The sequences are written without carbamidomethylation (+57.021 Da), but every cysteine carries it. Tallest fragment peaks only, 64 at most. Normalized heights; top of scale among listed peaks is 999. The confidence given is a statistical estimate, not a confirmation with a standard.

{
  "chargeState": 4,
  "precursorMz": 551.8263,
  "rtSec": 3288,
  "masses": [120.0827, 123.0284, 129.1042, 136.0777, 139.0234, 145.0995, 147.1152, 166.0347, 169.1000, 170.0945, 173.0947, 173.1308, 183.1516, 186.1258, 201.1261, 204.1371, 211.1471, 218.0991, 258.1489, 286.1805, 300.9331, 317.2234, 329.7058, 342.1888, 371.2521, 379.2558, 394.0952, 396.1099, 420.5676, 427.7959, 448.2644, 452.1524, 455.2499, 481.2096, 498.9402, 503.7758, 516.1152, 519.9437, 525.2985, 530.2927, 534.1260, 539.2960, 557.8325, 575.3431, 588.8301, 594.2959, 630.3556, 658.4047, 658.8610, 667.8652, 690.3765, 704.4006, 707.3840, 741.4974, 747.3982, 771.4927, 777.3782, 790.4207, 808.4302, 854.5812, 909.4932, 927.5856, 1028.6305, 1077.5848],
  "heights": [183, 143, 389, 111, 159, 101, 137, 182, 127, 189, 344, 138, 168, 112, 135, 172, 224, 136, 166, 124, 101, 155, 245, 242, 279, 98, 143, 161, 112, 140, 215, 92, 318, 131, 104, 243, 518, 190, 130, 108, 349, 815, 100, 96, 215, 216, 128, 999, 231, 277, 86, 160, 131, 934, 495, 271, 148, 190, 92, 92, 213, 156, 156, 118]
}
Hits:
1. KVGHTGTLDPAVTGVLPIMIGK	99%
Mods: none
Formula: C99H170N26O28S
Backbone bonds with an ion: 12 of 21
Neutral mass: 2203.276 Da
Residues whose order the peaks leave open: K1-D9, P17-I18
Peaks accounted for:
129.1042,y1-H2O
147.1152,y1
186.1258,y2-H2O
204.1371,y2
211.1471,b2-NH3
258.1489,internal VTG
317.2234,y3
329.7058,y6++
342.1888,internal PIM
448.2644,y4
455.2499,b9++
503.7758,b10++
530.2927,b11-H2O++
539.2960,b11++
588.8301,b12++
630.3556,b13-H2O++
658.4047,y6
658.8610,b14-H2O++
667.8652,b14++
771.4927,y7
909.4932,b9
927.5856,y9
1028.6305,y10
1077.5848,b11
Probable co-eluting peptide: DIHDILTVGDEVTVK [z=3] - b4 481.2096, b5 594.2959, y6 690.3765, b6 707.3840, y7 747.3982, b7 808.4302

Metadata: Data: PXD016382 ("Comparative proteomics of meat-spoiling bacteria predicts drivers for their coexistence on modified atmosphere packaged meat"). Experimental condition: material: bacterial cells; medium: meat simulation medium; time: exponential growth phase. For digestion, trypsin was used. Spectra were recorded on Q Exactive HF-X using HCD fragmentation.